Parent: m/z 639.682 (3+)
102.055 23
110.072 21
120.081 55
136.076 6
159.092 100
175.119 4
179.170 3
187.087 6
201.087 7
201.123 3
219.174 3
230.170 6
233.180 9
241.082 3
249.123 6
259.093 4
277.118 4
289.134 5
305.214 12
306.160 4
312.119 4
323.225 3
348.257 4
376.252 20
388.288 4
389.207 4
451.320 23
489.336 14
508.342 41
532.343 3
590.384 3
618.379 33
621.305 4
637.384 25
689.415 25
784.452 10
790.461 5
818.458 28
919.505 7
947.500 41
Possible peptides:
* (+304.21)-ALEAEEWFEGK(+304.21) | 0.99
Modified residues: a TMTpro tag on the N-terminus and a TMTpro tag on K11 | Elemental formula: C76[13C]14H135N15[15N]4O26 | Monoisotopic mass: 1916.0177 Da | Backbone bonds with an ion: 10 of 10 | Protein match: Coronin-1C (CORO1C, Q9ULV4) | Protein's organism: Homo sapiens | Neutral mass: 1916.024 Da
Peak assignments:
102.055  immonium E
120.081  immonium F
159.092  immonium W
201.087  int EA
241.082  int EE-H2O
249.123  int FE-CO
259.093  int EE
277.118  int FE
305.214  tag ion
348.257  a(1)
376.252  b(1)
451.320  y(1)
489.336  b(2)
508.342  y(2)
590.384  a(3)
618.379  b(3)
637.384  y(3)
689.415  b(4)
784.452  y(4)
790.461  a(5)
818.458  b(5)
919.505  a(6)
947.500  b(6)

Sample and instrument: Sample origin: Homo sapiens. Conditions of this sample: strain: PC3; fraction: 7. Proteins were proteolysed with trypsin. Fragmentation: HCD; instrument: Q Exactive.